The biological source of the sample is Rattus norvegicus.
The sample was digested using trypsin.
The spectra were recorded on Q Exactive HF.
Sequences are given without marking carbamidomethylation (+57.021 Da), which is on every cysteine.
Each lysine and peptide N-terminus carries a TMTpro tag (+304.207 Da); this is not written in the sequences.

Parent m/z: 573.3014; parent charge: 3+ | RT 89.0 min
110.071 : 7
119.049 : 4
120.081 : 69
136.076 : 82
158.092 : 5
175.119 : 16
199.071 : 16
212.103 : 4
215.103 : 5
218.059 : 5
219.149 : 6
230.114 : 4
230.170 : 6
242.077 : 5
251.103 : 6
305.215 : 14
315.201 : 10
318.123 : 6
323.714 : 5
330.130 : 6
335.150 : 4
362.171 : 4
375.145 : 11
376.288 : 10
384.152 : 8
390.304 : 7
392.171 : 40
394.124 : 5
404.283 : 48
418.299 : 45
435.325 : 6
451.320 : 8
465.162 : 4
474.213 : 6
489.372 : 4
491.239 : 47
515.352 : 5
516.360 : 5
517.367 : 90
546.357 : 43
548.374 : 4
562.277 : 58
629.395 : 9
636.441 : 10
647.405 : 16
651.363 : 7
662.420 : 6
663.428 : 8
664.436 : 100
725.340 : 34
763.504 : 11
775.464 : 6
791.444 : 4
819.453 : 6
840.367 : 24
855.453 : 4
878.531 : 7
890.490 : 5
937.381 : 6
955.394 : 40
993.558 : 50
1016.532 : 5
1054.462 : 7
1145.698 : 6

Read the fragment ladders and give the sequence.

The precursor at m/z 573.3014 with charge 3+ has a neutral mass of 1716.882 Da.

Take water plus a proton (19.018) as the start and read the y series from the C-terminus:
y1 175.119: +156.101 = R
y2 335.150: +160.031 = C(+57.02)
y3 392.171: +57.021 = G
y4 491.239: +99.068 = V
y5 562.277: +71.038 = A
y6 725.340: +163.063 = Y
y7 840.367: +115.027 = D
y8 955.394: +115.027 = D
y9 1054.462: +99.068 = V
Last y -> MH+ (whole peptide): 663.43 = a gap, left open

b fragments, read from the N-terminus, starting with one proton (1.007):
b1 404.283: +403.276 = V with the terminal +304.21
b2 517.367: +113.084 = L/I
b3 664.436: +147.069 = F
b4 763.504: +99.068 = V
b5 878.531: +115.027 = D
b6 993.558: +115.027 = D

The peptide matched here is VIFVDDYAVGCR; its mass is calculated as 1716.883 Da. The steps do not tell L from I, so the letters chosen there are not shown by the ladders.

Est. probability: 99%
Peaks accounted for: {"immonium F": 120.08, "immonium Y": 136.08, "y1-NH3+": 158.09, "y1+": 175.12, "VD internal": 215.10, "GC internal": 218.06, "whole tag": 305.22, "y2-NH3+": 318.12, "VDD internal": 330.13, "y2+": 335.15, "FVD internal": 362.17, "y3-NH3+": 375.15, "a1+": 376.29, "y3+": 392.17, "DDY internal": 394.12, "b1+": 404.28, "DDYA internal": 465.16, "y4-NH3+": 474.21, "a2+": 489.37, "y4+": 491.24, "b2+": 517.37, "y5+": 562.28, "a3+": 636.44, "b3+": 664.44, "y6+": 725.34, "b4+": 763.50, "y7+": 840.37, "b5+": 878.53, "y8-H2O+": 937.38, "y8+": 955.39, "b6+": 993.56, "y9+": 1054.46}